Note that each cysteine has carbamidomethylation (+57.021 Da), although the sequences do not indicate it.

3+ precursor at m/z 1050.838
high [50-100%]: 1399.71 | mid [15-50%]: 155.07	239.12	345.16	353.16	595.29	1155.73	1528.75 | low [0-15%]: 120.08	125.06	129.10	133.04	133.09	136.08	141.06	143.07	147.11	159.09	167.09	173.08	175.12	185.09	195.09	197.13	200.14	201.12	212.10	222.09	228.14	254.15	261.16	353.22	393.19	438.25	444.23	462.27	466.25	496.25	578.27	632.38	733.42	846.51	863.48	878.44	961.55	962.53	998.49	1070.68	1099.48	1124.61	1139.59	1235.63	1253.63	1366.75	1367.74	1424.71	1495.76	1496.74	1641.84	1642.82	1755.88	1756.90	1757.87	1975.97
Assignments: 175.12 y1, 462.27 y4, 632.38 y6, 733.42 y7, 846.51 y8, 961.55 y9, 1124.61 y10, 1253.63 y11, 1424.71 y13, 1495.76 y14, 345.16 b3, 444.23 b4, 1099.48 b10, 1235.63 y11-H2O, 133.04 immonium C(cam), 136.08 immonium Y
Interpretation: LACVPSPVDCQVTDLAGNEYDLTGLSTVR
Chance of being right: 90%
Mods: only the fixed ones; Molecular formula: C133H216N36O48S2; Calculated mass: 3149.5009 Da; Share of listed intensity explained: 20%; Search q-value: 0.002; From protein: Cation-independent mannose-6-phosphate receptor (IGF2R, P11717); Measured neutral mass: 3149.492 Da; Termini: one end was not made by the enzyme

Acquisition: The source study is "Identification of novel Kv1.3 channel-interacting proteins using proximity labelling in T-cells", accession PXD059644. This sample is of Homo sapiens origin. Proximity-labelling proteomics to find proteins interacting with the Kv1.3 potassium channel in Jurkat T cells. TurboID was fused to the N or C terminus of Kv1.3, or to a C-terminal fusion lacking the PDZ-binding motif, and stably expressed. Biotinylated proteins (streptavidin pull-down) and whole-cell proteomes were compared with untransduced control cells (n=3 per group). Experimental condition: strain: Jurkat clone E6-1; material: cells; medium: RPMI-1640 with 10% FBS. enzyme=trypsin. Note that the instrument was Q Exactive. Peaks come from MaxQuant's processed lists, in which most multiply charged fragments are given as 1+.